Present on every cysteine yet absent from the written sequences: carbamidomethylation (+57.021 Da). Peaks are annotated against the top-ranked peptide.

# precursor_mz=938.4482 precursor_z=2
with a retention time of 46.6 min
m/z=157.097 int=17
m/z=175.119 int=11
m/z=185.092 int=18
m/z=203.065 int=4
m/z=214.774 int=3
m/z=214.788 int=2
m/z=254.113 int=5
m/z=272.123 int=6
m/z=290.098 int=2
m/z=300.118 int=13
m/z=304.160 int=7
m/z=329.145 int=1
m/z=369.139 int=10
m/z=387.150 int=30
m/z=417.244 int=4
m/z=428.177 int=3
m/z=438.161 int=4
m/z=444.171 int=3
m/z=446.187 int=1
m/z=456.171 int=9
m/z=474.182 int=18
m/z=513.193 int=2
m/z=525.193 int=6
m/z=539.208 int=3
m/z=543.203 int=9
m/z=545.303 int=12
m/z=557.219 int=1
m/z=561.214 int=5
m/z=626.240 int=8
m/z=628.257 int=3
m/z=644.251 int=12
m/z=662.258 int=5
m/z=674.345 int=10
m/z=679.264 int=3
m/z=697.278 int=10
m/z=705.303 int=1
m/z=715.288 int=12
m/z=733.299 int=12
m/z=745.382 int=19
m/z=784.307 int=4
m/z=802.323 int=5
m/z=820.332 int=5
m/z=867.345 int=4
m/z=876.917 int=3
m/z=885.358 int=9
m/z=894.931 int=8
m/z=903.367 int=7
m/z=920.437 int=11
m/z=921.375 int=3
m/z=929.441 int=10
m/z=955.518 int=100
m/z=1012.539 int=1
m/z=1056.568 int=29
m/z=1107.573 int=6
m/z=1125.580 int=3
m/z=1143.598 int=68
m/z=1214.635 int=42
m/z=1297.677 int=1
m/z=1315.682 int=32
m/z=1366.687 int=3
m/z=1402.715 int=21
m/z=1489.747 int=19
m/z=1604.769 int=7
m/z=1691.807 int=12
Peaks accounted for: y1+ +R (175.119), y2+ +E (304.160), y3+ +I (417.244), y4+ +Q (545.303), y5+ +E (674.345), y6+ +A (745.382), y8+ +PI (955.518), y9+ +T (1056.568), y10+ +S (1143.598), y11+ +A (1214.635), y12+ +T (1315.682), y13+ +S (1402.715), y14+ +S (1489.747), y15+ +D (1604.769), y16+ +S (1691.807), y17++ +P (894.931), b2+ +SP (185.092), b3+ +S (272.123), b4+ +D (387.150), b5+ +S (474.182), b6+ +S (561.214), b7+ +T (662.258), b8+ +A (733.299), b9+ +S (820.332), b10+ +T (921.375), y10-H2O+ (1125.580), y12-H2O+ (1297.677), b3-H2O+ (254.113), b4-H2O+ (369.139), b5-H2O+ (456.171), b6-H2O+ (543.203), b7-H2O+ (644.251), b8-H2O+ (715.288), b9-H2O+ (802.323), b10-H2O+ (903.367), a2+ (157.097), a5+ (446.187), a8+ (705.303), p-H2O++ (929.441), int(SD) (203.065), int(SDS) (290.098), int(PSD) (300.118), int(AEQ) (329.145)
Best candidate: SPSDSSTASTPIAEQIER
Conf.: almost certain
Competing matches: n/a
Chemical formula: C76H126N22O33
Theoretical neutral mass: 1874.8858 Da
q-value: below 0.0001
Organism: Mus musculus
Precursor neutral mass: 1874.882 Da

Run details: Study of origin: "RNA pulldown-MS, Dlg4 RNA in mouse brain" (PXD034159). Taxonomy: Mus musculus. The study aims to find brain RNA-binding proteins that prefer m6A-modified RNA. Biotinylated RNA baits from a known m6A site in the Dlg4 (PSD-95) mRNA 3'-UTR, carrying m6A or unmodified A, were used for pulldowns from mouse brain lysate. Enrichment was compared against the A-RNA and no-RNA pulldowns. Experimental condition: material: brain lysate; extract: RNA pulldown eluate (biotin elution). The enzyme used for digestion was trypsin. Spectrometer: Q Exactive HF.